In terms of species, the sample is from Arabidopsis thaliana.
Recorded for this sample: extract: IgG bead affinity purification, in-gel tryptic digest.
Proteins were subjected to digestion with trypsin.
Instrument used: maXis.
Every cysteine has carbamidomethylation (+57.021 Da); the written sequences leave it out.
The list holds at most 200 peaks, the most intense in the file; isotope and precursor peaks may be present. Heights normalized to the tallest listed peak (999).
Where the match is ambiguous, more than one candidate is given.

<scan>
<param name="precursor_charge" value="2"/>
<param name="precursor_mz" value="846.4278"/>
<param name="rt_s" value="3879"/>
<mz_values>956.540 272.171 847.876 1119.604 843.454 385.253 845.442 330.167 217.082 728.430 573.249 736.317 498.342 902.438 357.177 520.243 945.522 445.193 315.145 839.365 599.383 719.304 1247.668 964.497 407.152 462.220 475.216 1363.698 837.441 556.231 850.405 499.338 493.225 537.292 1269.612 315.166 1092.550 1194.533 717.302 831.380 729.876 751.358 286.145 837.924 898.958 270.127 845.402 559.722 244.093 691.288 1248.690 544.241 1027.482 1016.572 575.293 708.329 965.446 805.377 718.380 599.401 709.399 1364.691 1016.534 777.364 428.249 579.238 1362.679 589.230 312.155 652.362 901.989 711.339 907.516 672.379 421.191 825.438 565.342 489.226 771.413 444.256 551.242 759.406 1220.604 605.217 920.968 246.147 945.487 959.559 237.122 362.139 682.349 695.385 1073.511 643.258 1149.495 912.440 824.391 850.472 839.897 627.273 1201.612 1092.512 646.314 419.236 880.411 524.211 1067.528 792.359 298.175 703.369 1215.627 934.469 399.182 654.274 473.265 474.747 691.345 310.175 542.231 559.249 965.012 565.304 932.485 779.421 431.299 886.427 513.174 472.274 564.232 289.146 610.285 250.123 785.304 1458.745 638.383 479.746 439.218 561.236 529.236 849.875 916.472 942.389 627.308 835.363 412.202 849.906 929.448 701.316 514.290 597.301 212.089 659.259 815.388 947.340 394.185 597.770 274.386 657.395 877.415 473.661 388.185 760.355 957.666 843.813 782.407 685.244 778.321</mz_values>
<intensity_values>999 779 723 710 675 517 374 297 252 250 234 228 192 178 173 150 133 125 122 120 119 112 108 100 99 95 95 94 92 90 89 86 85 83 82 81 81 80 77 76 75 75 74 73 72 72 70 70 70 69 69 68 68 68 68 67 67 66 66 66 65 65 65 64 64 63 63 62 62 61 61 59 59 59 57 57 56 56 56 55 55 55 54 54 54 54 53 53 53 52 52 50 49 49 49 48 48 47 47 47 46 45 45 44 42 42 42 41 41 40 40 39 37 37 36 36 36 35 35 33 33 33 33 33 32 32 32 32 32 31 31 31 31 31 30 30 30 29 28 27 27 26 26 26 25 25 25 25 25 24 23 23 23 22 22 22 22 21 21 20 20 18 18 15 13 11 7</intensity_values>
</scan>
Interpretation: SELDQYLDETLLPR
Estimated confidence: very strong, 99%
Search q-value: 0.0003
Peak identities:
217.08,b2
244.09,internal-DQ
272.17,y2
312.16,b3-18
330.17,b3
357.18,internal-LDQ
385.25,y3
445.19,b4
498.34,y4
520.24,internal-LDQY
556.23,b5-17
573.25,b5
599.38,y5
728.43,y6
729.88,y12-17^2+
736.32,b6
825.44,y7-18
831.38,b7-18
837.92,precursor-17^2+
843.45,y7
956.54,y8
1119.60,y9
1194.53,b10
1247.67,y10
1362.68,y11
1458.75,y12-17